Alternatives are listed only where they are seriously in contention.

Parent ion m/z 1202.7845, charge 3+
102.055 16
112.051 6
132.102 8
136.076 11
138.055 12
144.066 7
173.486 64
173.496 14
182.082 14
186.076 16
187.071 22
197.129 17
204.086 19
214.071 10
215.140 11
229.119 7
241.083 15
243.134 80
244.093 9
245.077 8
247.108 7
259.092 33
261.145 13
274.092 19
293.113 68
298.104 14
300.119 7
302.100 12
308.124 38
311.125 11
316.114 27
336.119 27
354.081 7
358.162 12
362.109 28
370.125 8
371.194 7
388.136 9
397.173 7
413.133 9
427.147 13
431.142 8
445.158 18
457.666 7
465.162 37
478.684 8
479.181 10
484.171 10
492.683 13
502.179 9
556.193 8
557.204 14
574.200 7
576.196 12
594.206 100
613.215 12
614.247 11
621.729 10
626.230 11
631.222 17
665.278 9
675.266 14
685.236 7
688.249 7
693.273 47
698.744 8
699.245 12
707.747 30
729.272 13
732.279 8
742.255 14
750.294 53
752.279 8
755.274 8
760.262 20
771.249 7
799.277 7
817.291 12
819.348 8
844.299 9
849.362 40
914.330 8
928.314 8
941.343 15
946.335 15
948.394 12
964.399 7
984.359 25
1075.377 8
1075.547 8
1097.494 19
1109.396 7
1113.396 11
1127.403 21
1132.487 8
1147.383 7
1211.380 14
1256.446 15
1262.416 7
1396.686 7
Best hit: EEEEGGEGEEGEET[Glycan:O-HexNAc3Hex3NeuAc3]K, very likely, 90%
Mods: O-linked sugar of composition HexNAc3Hex3NeuAc3 on T14; Calculated monoisotopic mass: 3605.3052 Da; Protein: Neurofilament light polypeptide (NEFL, P07196); Residues: 507-521; Organism: Homo sapiens
Peak annotations:
259.092: b(2)
760.262: b(7)
274.092: ox NeuAc-H2O
204.086: ox HexNAc
631.222: b(6)
102.055: a(1)
186.076: ox HexNAc-H2O
241.083: b(2)-H2O
946.335: b(9)
742.255: b(7)-H2O
138.055: ox HexNAc fragment
817.291: b(8)
613.215: b(6)-H2O
614.247: Y1+++
388.136: b(3)
928.314: b(9)-H2O
556.193: b(5)-H2O
1075.377: b(10)
370.125: b(3)-H2O
144.066: ox HexNAc fragment
574.200: b(5)
799.277: b(8)-H2O

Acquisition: The sample was prepared from Homo sapiens. Sample details: strain: SH-SY5Y; material: conditioned culture medium (secretome); genotype: wild type; medium: serum-free RPMI. The protein sample was treated with trypsin for digestion. Which instrument and fragmentation? Orbitrap Fusion and HCD.